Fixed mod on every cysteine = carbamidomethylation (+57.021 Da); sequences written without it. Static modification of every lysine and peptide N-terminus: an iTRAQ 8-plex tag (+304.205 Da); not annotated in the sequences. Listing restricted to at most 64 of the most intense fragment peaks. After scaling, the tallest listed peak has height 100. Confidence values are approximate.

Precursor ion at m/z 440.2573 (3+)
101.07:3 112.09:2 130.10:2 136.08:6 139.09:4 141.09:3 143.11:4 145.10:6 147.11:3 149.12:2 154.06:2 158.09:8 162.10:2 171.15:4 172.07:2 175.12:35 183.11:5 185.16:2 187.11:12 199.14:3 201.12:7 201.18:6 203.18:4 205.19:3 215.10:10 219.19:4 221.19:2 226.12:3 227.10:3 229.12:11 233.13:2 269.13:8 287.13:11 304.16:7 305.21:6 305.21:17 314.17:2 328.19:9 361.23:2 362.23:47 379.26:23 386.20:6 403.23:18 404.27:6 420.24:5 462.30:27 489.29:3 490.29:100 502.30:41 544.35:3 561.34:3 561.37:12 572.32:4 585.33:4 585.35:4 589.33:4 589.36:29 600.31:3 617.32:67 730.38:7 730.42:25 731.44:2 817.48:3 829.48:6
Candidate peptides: {"GQVLDVVER": 0.99}
PTMs: only the fixed ones | Formula: C50[13C]7H99N16[15N]O18 | Matched intensity: 77% | Bonds covered: 8 of 8 | Source protein: Laminin subunit beta 2 (LAMB2, A0ABI8ASV9) | Position in protein: 579-587 | Observed mass: 1317.750 Da
Marked peaks: immonium Q (101.07) | y1-NH3 (158.09) | VV-CO internal (171.15) | y1 (175.12) | DV-CO internal (187.11) | VV internal (199.14) | LD-CO internal (201.12) | DV internal (215.10) | LD internal (229.12) | y2-NH3 (287.13) | y2 (304.16) | tag ion (305.21) | DVV internal (314.17) | VLD internal (328.19) | b1 (362.23) | y3-NH3 (386.20) | y3 (403.23) | a2 (462.30) | b2 (490.29) | y4 (502.30) | a3 (561.37) | b3-NH3 (572.32) | b3 (589.36) | y5-NH3 (600.31) | y5 (617.32) | y6 (730.42) | b5 (817.48) | y7 (829.48)

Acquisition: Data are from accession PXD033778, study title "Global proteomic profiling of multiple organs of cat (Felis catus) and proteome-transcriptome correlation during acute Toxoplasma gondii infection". Sample source (organism): Felis catus. Sample details: time: 7 days post-infection. Digest: trypsin. Analysis was carried out on TripleTOF 5600.